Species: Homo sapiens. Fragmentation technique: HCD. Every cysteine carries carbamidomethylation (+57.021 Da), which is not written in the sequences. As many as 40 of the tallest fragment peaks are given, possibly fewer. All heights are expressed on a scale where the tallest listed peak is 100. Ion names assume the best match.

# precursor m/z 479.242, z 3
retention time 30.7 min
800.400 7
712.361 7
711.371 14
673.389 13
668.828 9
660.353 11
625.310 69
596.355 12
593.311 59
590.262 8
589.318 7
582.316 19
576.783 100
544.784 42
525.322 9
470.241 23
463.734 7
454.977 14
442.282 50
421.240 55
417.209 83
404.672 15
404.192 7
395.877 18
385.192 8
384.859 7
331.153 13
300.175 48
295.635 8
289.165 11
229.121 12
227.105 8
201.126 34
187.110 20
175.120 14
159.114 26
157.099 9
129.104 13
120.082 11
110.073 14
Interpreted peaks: immonium H at 110.073; a2 at 159.114; y1 at 175.120; b2 at 187.110; y10+++ at 384.859; y10+++ isotope at 385.192; y11+++ at 417.209; y4 at 442.282; y8++ at 463.734; y5-CH4SO at 525.322; y10-CH4SO++ at 544.784; y10++ at 576.783; y5 at 589.318; int PPEEH at 590.262; y11-CH4SO++ at 593.311; y6-CH4SO at 596.355; y11++ at 625.310; y6 at 660.353; y12++ at 668.828
Possible sequences: {"VSPPEEHAM(ox)PIGR": "99%"}
Molecular formula: C61H98N18O20S; Calculated monoisotopic mass: 1434.6925 Da; Matched intensity: 61%; Protein match: Transcription factor ETV6 (ETV6, P41212); Residues: 322-334; Protein's organism: Homo sapiens; Precursor neutral mass: 1434.704 Da; Order not fixed by the main ion series: P4-E5, E6-H7, P10-G12